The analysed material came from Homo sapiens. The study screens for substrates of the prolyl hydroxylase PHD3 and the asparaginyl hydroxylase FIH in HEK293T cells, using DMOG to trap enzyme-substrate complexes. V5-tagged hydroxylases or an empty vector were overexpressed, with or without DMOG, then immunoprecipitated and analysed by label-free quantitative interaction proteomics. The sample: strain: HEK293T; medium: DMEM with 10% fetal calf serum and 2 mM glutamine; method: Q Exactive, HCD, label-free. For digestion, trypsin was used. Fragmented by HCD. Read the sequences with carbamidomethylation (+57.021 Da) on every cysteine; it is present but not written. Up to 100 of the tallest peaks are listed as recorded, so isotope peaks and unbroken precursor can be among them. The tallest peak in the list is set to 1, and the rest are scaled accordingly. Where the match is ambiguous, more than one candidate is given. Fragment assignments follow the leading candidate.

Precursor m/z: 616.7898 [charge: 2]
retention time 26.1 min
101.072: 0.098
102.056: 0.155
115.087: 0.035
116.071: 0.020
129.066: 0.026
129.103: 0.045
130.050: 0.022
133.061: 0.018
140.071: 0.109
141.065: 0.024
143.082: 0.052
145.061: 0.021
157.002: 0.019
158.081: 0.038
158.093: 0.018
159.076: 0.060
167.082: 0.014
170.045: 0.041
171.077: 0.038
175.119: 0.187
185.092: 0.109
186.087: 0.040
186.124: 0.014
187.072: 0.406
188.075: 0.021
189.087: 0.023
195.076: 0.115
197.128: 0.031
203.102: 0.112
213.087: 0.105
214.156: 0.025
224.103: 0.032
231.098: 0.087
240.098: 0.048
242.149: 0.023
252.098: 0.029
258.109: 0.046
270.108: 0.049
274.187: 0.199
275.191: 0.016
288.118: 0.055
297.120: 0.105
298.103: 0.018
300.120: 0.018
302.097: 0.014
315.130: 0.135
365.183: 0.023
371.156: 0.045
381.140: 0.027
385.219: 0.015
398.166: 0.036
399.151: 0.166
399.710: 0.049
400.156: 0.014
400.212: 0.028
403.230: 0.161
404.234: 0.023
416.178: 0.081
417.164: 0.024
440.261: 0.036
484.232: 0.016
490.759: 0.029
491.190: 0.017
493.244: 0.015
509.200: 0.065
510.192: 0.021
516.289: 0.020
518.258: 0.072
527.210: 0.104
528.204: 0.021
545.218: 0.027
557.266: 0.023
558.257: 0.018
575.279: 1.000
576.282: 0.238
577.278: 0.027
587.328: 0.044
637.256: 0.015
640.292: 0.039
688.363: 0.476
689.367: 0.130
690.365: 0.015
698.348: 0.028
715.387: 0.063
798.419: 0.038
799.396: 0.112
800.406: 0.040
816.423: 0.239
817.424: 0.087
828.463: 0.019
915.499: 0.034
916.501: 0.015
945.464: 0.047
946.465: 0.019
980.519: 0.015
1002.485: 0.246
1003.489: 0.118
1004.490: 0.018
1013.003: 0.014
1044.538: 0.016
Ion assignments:
- y1 +R, 175.119
- y2 +V, 274.187
- y3 +E, 403.230
- y4 +D, 518.258
- y5 +G, 575.279
- y6 +I, 688.363
- y7 +Q, 816.423
- y8 +Q[Deamidated], 945.464
- y9 +G, 1002.485
- b2 +ET, 231.098
- b3 +G, 288.118
- b4 +Q[Deamidated], 417.164
- b5 +Q, 545.218
- y1-NH3, 158.093
- y3-H2O, 385.219
- y5-H2O, 557.266
- y5-NH3, 558.257
- y7-NH3, 799.396
- y7-H2O 2+, 399.710
- b2-H2O, 213.087
- b3-H2O, 270.108
- b4-H2O, 399.151
- b5-H2O, 527.210
- b6-H2O, 640.292
- a1, 102.056
- a2, 203.102
- int(TG-H2O), 141.065
- int(TG), 159.076
- int(GQ[Deamidated]), 187.072
- int(QI-CO), 214.156
- int(QI), 242.149
- int(Q[Deamidated]Q), 258.109
- int(GDE), 302.097
- int(GQ[Deamidated]Q), 315.130
- int(TGQ[Deamidated]Q), 416.178
- Q immonium, 101.072
- int(GQ[Deamidated]) isotope, 188.075
- y2 isotope, 275.191
- b4-H2O isotope, 400.156
- y7-H2O 2+ isotope, 400.212
- y3 isotope, 404.234
- y5 isotope, 576.282
- y6 isotope, 689.367
- y6 2nd isotope, 690.365
- y7-NH3 isotope, 800.406
- y7 isotope, 817.424
- y8 isotope, 946.465
- y9 isotope, 1003.489
- y9 2nd isotope, 1004.490
Putative IDs:
  ETGQ[Deamidated]QIGDEVR, 0.99
Modified residues: deamidation on Q4
Chemical formula: C49H81N15O22
Bonds covered: 9 of 10
From protein: Egl nine homolog 1 (EGLN1, Q9GZT9)
Position in protein: 217-227
Measured neutral mass: 1231.565 Da
Residues the ladder does not order: E1-T2